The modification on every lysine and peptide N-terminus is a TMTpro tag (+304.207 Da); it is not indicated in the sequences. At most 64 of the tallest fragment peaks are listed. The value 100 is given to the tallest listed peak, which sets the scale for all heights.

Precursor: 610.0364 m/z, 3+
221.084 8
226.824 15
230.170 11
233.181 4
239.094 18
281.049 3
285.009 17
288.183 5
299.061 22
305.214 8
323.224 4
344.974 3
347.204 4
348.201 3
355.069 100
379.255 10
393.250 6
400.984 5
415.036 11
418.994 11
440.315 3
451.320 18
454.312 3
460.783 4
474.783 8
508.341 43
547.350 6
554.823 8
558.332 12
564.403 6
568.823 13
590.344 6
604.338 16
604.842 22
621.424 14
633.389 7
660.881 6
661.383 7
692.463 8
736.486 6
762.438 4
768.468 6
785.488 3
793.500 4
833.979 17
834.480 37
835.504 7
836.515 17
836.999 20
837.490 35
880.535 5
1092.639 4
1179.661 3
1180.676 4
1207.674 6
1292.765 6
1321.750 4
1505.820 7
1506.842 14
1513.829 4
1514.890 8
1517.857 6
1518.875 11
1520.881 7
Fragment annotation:
451.320  y1
508.341  y2
621.424  y3
692.463  y4
793.500  y5
880.535  y6
288.183  b2²⁺
785.488  b4
393.250  b4²⁺
474.783  b5²⁺
568.823  b7²⁺
1207.674  b8
604.338  b8²⁺
660.881  b9²⁺
558.332  b2-NH3
768.468  b4-NH3
305.214  cleaved tag
604.842  b8²⁺ isotope
661.383  b9²⁺ isotope
Best candidate: RNPLYSTAIGK, very high, 99%
Formula: C70[13C]14H140N18[15N]4O22
Theoretical neutral mass: 1827.0864 Da
Precursor mass error: +0.6 ppm
Share of listed intensity explained: 29%

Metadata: The proteins had been digested by trypsin. The spectra were recorded on Orbitrap Fusion Lumos.